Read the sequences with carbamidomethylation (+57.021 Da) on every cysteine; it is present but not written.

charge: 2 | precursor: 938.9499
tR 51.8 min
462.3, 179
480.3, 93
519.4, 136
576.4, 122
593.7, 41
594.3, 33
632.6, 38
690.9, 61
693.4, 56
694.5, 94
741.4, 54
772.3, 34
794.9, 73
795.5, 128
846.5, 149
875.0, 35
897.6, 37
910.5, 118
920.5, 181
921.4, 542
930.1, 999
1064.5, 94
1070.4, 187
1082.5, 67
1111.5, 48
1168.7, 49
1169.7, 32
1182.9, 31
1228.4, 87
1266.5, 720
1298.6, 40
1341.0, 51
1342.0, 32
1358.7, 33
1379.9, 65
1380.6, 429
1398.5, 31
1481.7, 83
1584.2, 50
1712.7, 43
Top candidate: QGPLTNPVCDYLGWEK
Posterior probability: 99%
Chemical formula: C84H125N21O26S | Calculated mass: 1875.8825 Da | Precursor error: +1.4 ppm | Share of listed intensity explained: 73% | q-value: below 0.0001 | Measured neutral mass: 1875.885 Da | Residues whose order the peaks leave open: P3-L4, P7-V8, W14-K16
Fragment assignments: [(462.3, "y3"), (480.3, "b5-17"), (519.4, "y4"), (576.4, "y9-18^2"), (594.3, "b6-17"), (632.6, "y5"), (690.9, "y11^2"), (741.4, "y12^2"), (795.5, "y6"), (846.5, "y14^2"), (875.0, "y15^2"), (910.5, "y7"), (930.1, "parent-18^2"), (1064.5, "b10-18"), (1070.4, "y8"), (1082.5, "b10"), (1228.4, "b11-17"), (1266.5, "y10"), (1358.7, "b12"), (1380.6, "y11"), (1398.5, "b13-17"), (1481.7, "y12"), (1712.7, "b15-18")]

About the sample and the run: The sample was sourced from Verticillium longisporum. Experimental condition: strain: Vl43; material: culture supernatant (exoproteome); medium: simulated xylem medium; time: 4 days in test medium after 4 days pre-culture. Cleaved with trypsin. Which instrument and fragmentation? LTQ Orbitrap Velos and CID. Fragments were measured at unit resolution, so match them within 0.5 m/z.